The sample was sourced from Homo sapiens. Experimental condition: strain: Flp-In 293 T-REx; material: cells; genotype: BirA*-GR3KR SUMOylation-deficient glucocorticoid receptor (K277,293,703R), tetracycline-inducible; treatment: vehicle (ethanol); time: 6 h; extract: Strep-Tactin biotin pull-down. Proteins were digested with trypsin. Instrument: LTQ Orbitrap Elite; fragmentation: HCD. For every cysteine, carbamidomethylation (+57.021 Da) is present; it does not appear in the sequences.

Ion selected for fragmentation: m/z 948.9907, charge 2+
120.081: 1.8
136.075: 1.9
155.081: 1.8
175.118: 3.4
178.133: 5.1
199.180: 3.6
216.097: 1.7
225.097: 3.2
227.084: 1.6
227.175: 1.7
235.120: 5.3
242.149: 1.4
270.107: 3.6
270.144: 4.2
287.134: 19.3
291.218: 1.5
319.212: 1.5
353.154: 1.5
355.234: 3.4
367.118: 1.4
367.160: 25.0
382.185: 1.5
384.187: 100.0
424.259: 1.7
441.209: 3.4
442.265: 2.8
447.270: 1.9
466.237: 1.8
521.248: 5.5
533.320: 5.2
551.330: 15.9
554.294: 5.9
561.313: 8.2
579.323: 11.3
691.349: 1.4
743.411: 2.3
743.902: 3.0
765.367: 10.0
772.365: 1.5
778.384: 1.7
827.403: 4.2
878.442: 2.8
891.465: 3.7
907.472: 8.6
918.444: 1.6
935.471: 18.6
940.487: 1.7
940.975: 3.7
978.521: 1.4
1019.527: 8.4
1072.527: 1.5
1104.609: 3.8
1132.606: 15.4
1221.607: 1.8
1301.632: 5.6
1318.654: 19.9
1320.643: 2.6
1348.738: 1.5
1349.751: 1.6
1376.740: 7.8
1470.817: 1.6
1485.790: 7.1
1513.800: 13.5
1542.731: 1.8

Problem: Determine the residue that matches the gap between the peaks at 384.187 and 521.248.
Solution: Here the gap is 137.061, a match for histidine (H) with its residue mass of 137.059.

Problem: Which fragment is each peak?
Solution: 287.13 [y3 +PGN]; 384.19 [y4 +P]; 521.25 [y5 +H]; 765.37 [y7 +PF]; 878.44 [y8 +L]; 1221.61 [y11 +SQQ]; 1318.65 [y12 +P]; 1542.73 [y14 +SH]; 227.18 [b2 +IL]; 355.23 [b3 +Q]; 442.27 [b4 +S]; 579.32 [b5 +H]; 891.47 [b8 +PSQ]; 1019.53 [b9 +Q]; 1132.61 [b10 +L]; 1376.74 [b12 +PF]; 1513.80 [b13 +H]; 270.11 [y3-NH3]; 367.16 [y4-NH3]; 1301.63 [y12-NH3]; 424.26 [b4-H2O]; 561.31 [b5-H2O]; 199.18 [a2]; 551.33 [a5]; 1104.61 [a10]; 1348.74 [a12]; 1485.79 [a13]; 155.08 [internal-PG]; 216.10 [internal-QS]; 225.10 [internal-SH]; 235.12 [internal-HP]; 242.15 [internal-LQ]; 353.15 [internal-QSH]; 382.19 [internal-PFH]; 441.21 [internal-PSQQ]; 466.24 [internal-LQSH]; 554.29 [internal-PSQQL]; 120.08 [immonium F]; 1349.75 [a12 M+1]

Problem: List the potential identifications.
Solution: ILQSHPSQQLPFHPPGN (near certain)

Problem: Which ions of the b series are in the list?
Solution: b2, b3, b4, b5, b8, b9, b10, b12 and b13.

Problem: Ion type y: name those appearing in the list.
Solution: y3, y4, y5, y7, y8, y11, y12 and y14.

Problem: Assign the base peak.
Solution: m/z 384.187 is due to y4, that is, the last 4 residues (PPGN), charge 1+.